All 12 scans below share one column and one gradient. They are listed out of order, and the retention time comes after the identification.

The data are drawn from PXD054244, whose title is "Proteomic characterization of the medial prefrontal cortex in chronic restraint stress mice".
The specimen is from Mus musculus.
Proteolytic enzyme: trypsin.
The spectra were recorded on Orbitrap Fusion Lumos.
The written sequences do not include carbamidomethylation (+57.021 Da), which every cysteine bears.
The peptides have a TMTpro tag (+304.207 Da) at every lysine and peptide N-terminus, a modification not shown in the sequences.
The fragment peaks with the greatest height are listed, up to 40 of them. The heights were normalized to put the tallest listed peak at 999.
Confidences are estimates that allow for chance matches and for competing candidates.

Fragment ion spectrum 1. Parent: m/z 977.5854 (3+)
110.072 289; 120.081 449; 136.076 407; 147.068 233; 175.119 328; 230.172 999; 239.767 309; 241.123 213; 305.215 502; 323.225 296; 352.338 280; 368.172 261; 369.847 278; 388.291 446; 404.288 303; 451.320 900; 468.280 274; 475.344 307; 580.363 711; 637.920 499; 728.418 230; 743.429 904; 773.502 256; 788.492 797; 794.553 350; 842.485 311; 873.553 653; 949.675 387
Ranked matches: {"VLKPLDSVDLGLETVYEK": "very strong"}
Fragment annotation: 743.43 (y3), 451.32 (y1), 788.49 (b9++), 580.36 (y2), 873.55 (b11++), 305.22 (intact tag), 637.92 (b6++), 136.08 (Imm-Y), 949.68 (b3), 842.49 (y4), 475.34 (b3++), 404.29 (b1)
RT (min): 54.0

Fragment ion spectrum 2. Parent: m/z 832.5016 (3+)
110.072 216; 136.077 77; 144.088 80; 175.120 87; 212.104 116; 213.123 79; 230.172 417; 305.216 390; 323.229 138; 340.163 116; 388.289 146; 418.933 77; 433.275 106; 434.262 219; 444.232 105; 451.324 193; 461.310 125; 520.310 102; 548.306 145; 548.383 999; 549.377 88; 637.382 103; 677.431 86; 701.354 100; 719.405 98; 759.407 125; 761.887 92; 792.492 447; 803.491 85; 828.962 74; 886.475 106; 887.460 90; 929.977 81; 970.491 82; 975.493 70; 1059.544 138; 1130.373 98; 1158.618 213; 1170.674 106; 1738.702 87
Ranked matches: {"ENPNQTAVIKPFPK": "very strong"}
Fragment annotation: 548.38 (y2), 792.49 (y4), 305.22 (intact tag), 434.26 (b1), 1158.62 (b8), 451.32 (y1), 548.31 (b2), 1059.54 (b7), 759.41 (b4), 340.16 (internal PNQ), 212.10 (internal NP), 520.31 (a2), 887.46 (b5), 970.49 (b6-H2O)
RT (min): 34.8

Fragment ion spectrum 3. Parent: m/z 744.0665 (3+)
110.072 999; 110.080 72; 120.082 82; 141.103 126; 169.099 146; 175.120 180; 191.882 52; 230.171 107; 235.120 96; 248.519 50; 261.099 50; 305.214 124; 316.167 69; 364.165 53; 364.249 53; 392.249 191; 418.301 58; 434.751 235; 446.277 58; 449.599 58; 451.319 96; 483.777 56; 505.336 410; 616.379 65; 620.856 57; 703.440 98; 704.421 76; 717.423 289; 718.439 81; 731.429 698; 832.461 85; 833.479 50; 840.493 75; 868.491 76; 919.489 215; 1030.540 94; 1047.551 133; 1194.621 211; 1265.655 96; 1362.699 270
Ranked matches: {"SLPEHPAFQSDTGISALR": "very strong"}
Fragment annotation: 110.07 (Imm-H), 731.43 (b4), 505.34 (b2), 717.42 (y7), 1362.70 (y13), 434.75 (b5++), 919.49 (y9), 1194.62 (y11), 392.25 (b1), 175.12 (y1), 169.10 (internal PA), 1047.55 (y10), 141.10 (internal PA-CO), 305.21 (intact tag), 703.44 (a4), 1265.66 (y12), 235.12 (internal HP), 1030.54 (y10-NH3), 832.46 (y8), 120.08 (Imm-F), 868.49 (b5), 840.49 (a5), 316.17 (internal PAF), 616.38 (y6), 446.28 (y4), 364.25 (a1), 364.17 (internal PEH)
RT (min): 36.4

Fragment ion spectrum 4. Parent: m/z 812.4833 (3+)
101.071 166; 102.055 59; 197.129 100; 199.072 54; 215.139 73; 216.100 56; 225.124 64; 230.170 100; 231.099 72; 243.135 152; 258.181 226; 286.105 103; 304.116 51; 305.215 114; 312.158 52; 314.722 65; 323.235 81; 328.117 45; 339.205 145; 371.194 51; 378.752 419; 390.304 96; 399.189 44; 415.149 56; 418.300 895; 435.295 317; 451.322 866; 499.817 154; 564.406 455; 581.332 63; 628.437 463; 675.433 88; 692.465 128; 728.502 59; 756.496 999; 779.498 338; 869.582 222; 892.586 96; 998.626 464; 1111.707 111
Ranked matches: {"LPLQIEISDTELSQIK": "very strong"}
Fragment annotation: 756.50 (b4), 418.30 (b1), 451.32 (y1), 998.63 (b6), 628.44 (b3), 564.41 (y2), 779.50 (y4), 869.58 (b5), 101.07 (Imm-Q), 243.14 (internal IE), 339.21 (internal PLQ), 692.47 (y3), 305.22 (intact tag), 1111.71 (b7), 286.11 (internal SDT-H2O), 390.30 (a1), 892.59 (y5), 675.43 (y3-NH3), 215.14 (internal IE-CO), 231.10 (internal TE), 225.12 (internal IE-H2O), 581.33 (internal PLQIE), 728.50 (a4), 102.06 (Imm-E), 216.10 (internal SQ), 304.12 (internal SDT), 371.19 (internal QIE)
RT (min): 56.1

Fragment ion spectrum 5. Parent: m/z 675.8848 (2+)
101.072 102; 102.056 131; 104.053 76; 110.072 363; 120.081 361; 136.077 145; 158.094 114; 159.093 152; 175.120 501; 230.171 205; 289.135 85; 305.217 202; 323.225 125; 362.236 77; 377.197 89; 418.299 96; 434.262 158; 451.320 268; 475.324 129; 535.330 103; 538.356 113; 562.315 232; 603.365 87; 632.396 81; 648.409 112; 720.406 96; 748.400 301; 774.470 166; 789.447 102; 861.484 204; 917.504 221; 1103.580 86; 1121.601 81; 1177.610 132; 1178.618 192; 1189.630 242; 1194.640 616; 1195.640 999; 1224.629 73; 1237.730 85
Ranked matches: {"EQWLLAMR": "very strong"}
Fragment annotation: 175.12 (y1), 748.40 (b3), 562.32 (b2), 917.50 (y7), 861.48 (b4), 305.22 (intact tag), 434.26 (b1), 159.09 (Imm-W), 102.06 (Imm-E), 158.09 (y1-NH3), 789.45 (y6), 101.07 (Imm-Q), 720.41 (a3), 377.20 (y3), 603.37 (y5), 289.14 (y2-NH3), 104.05 (Imm-M)
RT (min): 48.0

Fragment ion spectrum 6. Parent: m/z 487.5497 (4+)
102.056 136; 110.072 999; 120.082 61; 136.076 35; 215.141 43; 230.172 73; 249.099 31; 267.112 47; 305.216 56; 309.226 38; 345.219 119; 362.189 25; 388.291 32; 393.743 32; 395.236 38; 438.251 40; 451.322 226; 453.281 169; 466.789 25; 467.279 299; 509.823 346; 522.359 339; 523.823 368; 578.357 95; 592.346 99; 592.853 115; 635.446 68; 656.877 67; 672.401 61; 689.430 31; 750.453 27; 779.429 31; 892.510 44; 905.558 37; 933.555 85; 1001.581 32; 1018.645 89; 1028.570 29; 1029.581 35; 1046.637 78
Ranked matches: {"IRDPFIHEIAK": "very strong"}
Fragment annotation: 110.07 (Imm-H), 523.82 (b6++), 522.36 (y2), 467.28 (b5++), 451.32 (y1), 102.06 (Imm-E), 345.22 (b3++), 592.85 (b7++ M+1), 592.35 (b7++), 1018.65 (a6), 933.56 (b5), 1046.64 (b6), 635.45 (y3), 656.88 (b8++), 120.08 (Imm-F), 672.40 (b3-NH3), 305.22 (intact tag), 267.11 (internal HE), 438.25 (b8+++), 395.24 (b7+++), 905.56 (a5), 393.74 (b4++), 249.10 (internal HE-H2O), 689.43 (b3)
RT (min): 35.6

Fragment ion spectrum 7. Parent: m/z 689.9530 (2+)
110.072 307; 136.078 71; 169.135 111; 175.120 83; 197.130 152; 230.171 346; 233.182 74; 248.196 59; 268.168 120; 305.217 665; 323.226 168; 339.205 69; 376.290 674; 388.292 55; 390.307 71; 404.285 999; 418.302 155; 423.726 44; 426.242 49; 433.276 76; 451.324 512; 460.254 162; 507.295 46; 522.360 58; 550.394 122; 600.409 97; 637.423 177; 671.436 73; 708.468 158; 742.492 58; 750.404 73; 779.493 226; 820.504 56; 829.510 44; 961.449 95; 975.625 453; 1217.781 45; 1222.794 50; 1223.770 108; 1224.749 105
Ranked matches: {"VPVAASVK": "very strong"}
Fragment annotation: 404.29 (b1), 376.29 (a1), 305.22 (intact tag), 451.32 (y1), 975.63 (y7), 779.49 (y5), 637.42 (y3), 708.47 (y4), 197.13 (internal PV), 550.39 (y2), 268.17 (internal PVA), 169.14 (internal PV-CO), 600.41 (b3), 671.44 (b4), 339.21 (internal PVAA), 742.49 (b5), 829.51 (b6)
RT (min): 31.5

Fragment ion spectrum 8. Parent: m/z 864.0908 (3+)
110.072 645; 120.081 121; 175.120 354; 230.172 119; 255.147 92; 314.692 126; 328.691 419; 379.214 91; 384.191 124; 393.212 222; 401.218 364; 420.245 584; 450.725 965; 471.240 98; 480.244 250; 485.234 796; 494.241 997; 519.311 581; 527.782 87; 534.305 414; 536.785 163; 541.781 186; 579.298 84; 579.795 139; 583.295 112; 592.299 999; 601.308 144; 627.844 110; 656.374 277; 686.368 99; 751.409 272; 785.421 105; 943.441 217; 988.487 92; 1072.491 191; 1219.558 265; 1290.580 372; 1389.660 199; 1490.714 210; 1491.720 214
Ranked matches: {"DVHEDSITVAFENNWQPER": "very strong"}
Fragment annotation: 592.30 (b8-H2O++), 494.24 (b6++), 450.73 (b5++), 485.23 (b6-H2O++), 110.07 (Imm-H), 420.25 (b1), 519.31 (b2), 328.69 (b3++), 1290.58 (y10), 401.22 (y3), 175.12 (y1), 656.37 (b3), 1219.56 (y9), 393.21 (b4++), 943.44 (y7), 1491.72 (y12 M+1), 1490.71 (y12), 1389.66 (y11), 1072.49 (y8), 541.78 (b7-H2O++), 601.31 (b8++), 384.19 (y3-NH3), 120.08 (Imm-F), 785.42 (b4), 686.37 (b10++)
RT (min): 43.4

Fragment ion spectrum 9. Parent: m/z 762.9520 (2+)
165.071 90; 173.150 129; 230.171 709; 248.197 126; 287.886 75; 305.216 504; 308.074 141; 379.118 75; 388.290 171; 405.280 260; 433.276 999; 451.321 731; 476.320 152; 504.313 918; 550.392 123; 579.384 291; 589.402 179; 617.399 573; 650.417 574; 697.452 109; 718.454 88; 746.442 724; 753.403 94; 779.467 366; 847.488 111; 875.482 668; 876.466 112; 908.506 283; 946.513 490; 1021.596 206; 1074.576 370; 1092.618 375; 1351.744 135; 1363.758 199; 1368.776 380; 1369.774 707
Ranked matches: {"QALEEAQK": "very strong"}
Fragment annotation: 433.28 (b1), 504.31 (b2), 451.32 (y1), 746.44 (b4), 875.48 (b5), 650.42 (y3), 617.40 (b3), 305.22 (intact tag), 946.51 (b6), 1092.62 (y7), 1074.58 (b7), 779.47 (y4), 579.38 (y2), 908.51 (y5), 405.28 (a1), 1021.60 (y6), 589.40 (a3), 476.32 (a2), 847.49 (a5)
RT (min): 26.7

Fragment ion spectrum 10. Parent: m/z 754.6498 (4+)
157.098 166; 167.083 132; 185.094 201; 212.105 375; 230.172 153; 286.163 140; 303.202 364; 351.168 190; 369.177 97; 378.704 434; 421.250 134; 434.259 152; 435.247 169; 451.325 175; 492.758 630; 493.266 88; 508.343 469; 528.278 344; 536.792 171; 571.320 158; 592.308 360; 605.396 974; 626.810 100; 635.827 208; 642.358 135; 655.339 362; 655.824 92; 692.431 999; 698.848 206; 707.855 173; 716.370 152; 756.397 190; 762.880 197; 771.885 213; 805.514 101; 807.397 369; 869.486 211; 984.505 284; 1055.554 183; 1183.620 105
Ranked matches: {"EHANIDAQSGSQAPNPSTTISPGK": "very strong"}
Fragment annotation: 692.43 (y4), 605.40 (y3), 492.76 (b6++), 508.34 (y2), 378.70 (b4++), 212.11 (internal PN), 807.40 (b13++), 303.20 (y3++), 655.34 (b10-H2O++), 592.31 (b8++), 528.28 (b7++), 984.51 (b6), 771.89 (b12++), 869.49 (b5), 635.83 (b9++), 698.85 (b11-H2O++), 185.09 (internal PS), 762.88 (b12-H2O++), 756.40 (b4), 1055.55 (b7), 451.33 (y1), 707.86 (b11++), 435.25 (b5++), 157.10 (internal PS-CO), 571.32 (b2), 434.26 (b1), 286.16 (b2++), 642.36 (b3), 167.08 (internal PS-H2O), 1183.62 (b8), 805.51 (y5), 626.81 (b9-H2O++), 655.82 (b10-NH3++)
RT (min): 26.2

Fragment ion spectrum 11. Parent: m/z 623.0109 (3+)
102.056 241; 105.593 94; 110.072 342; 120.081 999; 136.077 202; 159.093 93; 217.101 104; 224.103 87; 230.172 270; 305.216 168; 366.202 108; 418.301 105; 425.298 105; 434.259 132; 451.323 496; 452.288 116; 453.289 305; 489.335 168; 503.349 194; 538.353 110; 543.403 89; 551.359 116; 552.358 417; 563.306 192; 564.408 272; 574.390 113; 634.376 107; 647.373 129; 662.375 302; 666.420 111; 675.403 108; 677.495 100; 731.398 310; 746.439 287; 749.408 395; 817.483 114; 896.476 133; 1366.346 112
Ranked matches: {"EEVSFFSANTK": "very strong"}
Fragment annotation: 120.08 (Imm-F), 451.32 (y1), 749.41 (b4), 731.40 (b4-H2O), 662.38 (b3), 102.06 (Imm-E), 563.31 (b2), 305.22 (intact tag), 896.48 (b5), 434.26 (b1), 666.42 (y3), 634.38 (a3)
RT (min): 42.7

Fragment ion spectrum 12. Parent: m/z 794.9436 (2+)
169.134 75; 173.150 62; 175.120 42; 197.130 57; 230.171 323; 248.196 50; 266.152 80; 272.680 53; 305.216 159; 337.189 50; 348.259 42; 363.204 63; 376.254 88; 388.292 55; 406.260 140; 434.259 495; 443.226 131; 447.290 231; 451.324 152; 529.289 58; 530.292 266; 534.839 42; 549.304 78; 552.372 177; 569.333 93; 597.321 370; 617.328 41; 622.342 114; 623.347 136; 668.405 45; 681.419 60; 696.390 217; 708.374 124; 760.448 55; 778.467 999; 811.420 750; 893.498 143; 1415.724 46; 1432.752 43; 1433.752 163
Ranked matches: {"EYVDPETK": "very strong"}
Fragment annotation: 778.47 (y4), 811.42 (b4), 434.26 (b1), 597.32 (b2), 696.39 (b3), 552.37 (y2), 305.22 (intact tag), 451.32 (y1), 893.50 (y5), 406.26 (a1), 569.33 (a2), 681.42 (y3), 760.45 (y4-H2O), 668.41 (a3)
RT (min): 29.5